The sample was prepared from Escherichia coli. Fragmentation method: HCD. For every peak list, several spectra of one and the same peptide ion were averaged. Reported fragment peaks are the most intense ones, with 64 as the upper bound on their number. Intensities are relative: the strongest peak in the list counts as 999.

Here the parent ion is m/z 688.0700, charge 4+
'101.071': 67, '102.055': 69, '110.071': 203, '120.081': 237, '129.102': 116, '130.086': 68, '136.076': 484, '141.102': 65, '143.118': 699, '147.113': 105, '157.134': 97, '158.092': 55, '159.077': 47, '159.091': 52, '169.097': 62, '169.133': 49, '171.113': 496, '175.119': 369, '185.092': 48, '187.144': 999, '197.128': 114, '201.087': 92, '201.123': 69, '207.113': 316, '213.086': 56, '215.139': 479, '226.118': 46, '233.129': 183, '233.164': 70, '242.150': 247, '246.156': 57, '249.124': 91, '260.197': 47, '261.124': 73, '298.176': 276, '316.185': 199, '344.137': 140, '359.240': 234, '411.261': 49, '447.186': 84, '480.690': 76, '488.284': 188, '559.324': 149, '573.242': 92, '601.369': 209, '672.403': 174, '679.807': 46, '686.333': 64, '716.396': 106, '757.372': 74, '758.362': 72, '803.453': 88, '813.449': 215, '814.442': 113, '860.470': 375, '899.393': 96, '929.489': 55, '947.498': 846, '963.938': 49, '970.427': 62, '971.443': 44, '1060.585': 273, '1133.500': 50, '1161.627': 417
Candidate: GLAYAPYADLVWC[Carbamidomethyl]ETSTPDLELAR plus a potassium ion in place of a proton (+37.956 Da), site not determined (fairly confident)
From protein: Isocitrate lyase (aceA, P0A9G6)
Taxon: Escherichia coli
Fragment matches:
- imm E, 102.055
- imm Y, 136.076
- a2+, 143.118
- y1-NH3+, 158.092
- imm W, 159.091
- b2+, 171.113
- y1+, 175.119
- b3+, 242.150
- y2+, 246.156
- y3+, 359.240
- y4+, 488.284
- y5+, 601.369
- y6+, 716.396
- y7+, 813.449
- y7+ iso1, 814.442